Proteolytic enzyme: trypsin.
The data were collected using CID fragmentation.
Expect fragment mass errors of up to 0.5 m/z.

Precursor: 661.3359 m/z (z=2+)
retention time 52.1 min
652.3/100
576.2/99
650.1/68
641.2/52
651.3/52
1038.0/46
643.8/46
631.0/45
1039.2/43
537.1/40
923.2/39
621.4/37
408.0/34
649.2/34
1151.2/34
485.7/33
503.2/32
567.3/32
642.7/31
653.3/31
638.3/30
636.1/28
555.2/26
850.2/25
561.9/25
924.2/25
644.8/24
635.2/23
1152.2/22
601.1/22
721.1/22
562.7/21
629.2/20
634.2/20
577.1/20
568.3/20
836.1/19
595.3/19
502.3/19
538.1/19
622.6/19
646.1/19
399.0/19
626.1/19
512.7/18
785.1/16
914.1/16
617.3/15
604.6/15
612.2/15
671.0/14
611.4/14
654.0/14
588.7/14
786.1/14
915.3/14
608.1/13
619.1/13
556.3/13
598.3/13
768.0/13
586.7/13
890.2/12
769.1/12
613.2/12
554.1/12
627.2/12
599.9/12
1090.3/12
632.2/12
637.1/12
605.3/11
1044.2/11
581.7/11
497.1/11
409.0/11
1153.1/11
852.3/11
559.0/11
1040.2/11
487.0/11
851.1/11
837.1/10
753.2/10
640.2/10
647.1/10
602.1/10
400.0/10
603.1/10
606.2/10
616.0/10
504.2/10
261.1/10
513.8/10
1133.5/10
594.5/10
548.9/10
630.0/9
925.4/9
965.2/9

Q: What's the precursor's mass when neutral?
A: With 1.00728 as the proton mass, (m/z − 1.00728) × 2 = 1320.657 Da.

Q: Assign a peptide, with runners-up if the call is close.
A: VALDSDALEFGGK
Chance of being right: 99%
Other possibilities: none

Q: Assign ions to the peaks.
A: prec-H2O++ 652.3 | y11++ 576.2 | y6+ 650.1 | y5+ 537.1 | y9+ 923.2 | y4+ 408.0 | y11+ 1151.2 | y9+ isotope 924.2 | y11+ isotope 1152.2 | b6+ 601.1 | y7+ 721.1 | y5+ isotope 538.1 | b4+ 399.0 | b8+ 785.1 | y4+ isotope 409.0 | b6+ isotope 602.1 | y3+ 261.1

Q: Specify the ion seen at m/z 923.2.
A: The ion at m/z 923.2 is y9+, corresponding to the last 9 residues (SDALEFGGK), charge 1+.

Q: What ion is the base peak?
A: The peak at m/z 652.3 belongs to prec-H2O++, i.e. the whole peptide after loss of water.

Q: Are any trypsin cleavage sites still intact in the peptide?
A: Zero.